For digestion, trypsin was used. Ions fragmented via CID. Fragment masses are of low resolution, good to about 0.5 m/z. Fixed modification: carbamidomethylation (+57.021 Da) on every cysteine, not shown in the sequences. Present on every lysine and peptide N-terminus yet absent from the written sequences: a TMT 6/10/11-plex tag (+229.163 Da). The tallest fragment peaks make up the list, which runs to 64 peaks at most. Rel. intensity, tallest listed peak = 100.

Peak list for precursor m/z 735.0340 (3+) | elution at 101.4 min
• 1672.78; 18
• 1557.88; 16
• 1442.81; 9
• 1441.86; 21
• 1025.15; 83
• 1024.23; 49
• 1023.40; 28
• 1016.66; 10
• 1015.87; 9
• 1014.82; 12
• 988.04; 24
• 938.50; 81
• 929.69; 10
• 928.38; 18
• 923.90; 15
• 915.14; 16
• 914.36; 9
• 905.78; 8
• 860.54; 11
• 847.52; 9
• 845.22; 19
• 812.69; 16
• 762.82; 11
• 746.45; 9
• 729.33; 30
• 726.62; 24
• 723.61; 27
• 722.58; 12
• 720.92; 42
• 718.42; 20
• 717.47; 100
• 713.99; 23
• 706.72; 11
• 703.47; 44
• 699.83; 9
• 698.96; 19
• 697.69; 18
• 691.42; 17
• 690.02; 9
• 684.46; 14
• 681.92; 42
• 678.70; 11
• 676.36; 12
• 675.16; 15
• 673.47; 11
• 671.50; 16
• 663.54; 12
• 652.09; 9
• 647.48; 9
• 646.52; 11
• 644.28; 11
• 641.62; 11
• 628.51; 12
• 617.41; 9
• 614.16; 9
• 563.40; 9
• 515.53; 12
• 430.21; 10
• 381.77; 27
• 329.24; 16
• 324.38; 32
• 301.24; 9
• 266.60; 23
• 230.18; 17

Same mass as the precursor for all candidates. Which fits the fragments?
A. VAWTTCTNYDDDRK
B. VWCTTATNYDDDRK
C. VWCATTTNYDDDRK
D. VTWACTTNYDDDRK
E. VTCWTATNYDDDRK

Pick C, VWCATTTNYDDDRK.

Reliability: confident
Fragment matches: 324.38 [y3^2+], 1023.40 [y6-NH3], 381.77 [y4^2+], 1441.86 [b10], 845.22 [y12^2+], 329.24 [b1], 675.16 [b3], 628.51 [y8^2+], 678.70 [y9^2+], 914.36 [b13^2+], 1442.81 [b10 isotope], 746.45 [b4], 847.52 [b5], 301.24 [a1]